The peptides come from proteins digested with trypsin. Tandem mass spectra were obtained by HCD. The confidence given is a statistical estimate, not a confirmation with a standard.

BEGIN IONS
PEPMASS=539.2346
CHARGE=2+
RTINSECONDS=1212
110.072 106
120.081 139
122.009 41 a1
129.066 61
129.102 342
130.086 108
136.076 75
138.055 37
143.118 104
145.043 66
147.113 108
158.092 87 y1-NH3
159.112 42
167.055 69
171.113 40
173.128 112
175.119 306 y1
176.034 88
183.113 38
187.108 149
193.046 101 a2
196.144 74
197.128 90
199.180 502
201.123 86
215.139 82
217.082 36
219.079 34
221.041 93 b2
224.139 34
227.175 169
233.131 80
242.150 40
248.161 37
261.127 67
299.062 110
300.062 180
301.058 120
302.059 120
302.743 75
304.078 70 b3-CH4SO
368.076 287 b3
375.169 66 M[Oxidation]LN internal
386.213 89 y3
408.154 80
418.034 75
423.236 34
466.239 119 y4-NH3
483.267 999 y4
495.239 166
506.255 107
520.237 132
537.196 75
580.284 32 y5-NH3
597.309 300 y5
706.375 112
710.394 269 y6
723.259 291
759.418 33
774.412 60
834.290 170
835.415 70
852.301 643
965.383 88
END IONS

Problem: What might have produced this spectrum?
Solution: C[Methylthio]AM[Oxidation]LNPPNR (confidence 99%)

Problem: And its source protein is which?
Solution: Elafin (PI3, P19957, Homo sapiens), residues 83 to 91.

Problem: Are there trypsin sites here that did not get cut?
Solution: Count: 0.

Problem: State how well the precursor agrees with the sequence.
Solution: The mass error is -1.8 ppm, as the calculated m/z is 539.2355.